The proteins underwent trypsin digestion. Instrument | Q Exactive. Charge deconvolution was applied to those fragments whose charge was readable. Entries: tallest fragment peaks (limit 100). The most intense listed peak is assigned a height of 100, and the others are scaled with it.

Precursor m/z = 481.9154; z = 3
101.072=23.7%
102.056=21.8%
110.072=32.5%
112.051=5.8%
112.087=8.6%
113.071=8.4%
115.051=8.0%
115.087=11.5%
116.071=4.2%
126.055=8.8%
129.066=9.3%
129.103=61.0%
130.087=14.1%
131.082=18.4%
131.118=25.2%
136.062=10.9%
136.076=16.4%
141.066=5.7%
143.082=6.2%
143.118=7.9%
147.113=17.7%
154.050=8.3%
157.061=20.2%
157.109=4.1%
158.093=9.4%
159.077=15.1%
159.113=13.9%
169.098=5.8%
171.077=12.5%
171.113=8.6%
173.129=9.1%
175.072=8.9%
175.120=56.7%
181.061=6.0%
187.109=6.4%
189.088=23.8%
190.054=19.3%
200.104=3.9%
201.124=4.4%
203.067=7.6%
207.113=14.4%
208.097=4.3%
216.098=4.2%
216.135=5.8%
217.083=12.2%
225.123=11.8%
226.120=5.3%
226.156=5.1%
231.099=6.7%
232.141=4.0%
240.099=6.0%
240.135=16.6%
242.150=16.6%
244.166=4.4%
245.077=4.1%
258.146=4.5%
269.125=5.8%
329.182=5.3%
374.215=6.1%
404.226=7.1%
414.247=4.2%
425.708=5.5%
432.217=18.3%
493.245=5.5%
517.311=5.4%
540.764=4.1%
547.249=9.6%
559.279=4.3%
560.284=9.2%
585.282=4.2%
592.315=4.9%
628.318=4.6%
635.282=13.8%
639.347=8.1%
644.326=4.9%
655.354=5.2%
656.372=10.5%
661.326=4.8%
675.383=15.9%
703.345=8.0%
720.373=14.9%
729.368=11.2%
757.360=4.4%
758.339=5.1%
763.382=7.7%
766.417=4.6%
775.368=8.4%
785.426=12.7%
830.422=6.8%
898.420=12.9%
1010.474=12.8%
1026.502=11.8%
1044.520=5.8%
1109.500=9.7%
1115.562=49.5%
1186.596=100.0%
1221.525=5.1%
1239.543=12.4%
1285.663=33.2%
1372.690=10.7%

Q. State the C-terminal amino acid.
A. Arginine, i.e. R.

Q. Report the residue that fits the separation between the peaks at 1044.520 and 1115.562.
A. Subtraction gives 71.042, which matches the residue mass of alanine (A) (71.037).

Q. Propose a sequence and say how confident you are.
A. ASVAAQQQEEARR
Chance of being right: 99%

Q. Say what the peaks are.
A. 101.072 is Q immonium, 102.056 is E immonium, 112.087 is R-NH3 immonium, 131.082 is a2, 141.066 is b2-H2O, 157.109 is y1-H2O, 158.093 is y1-NH3, 159.077 is b2, 175.120 is y1, 240.135 is b3-H2O, 242.150 is VAA internal, 258.146 is b3, 329.182 is b4, 585.282 is y10-NH3²⁺, 1026.502 is y8-H2O, 1044.520 is y8, 1115.562 is y9, 1186.596 is y10, 1285.663 is y11, 1372.690 is y12

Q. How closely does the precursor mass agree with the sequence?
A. Theoretical m/z = 481.9148, thus error = +1.2 ppm.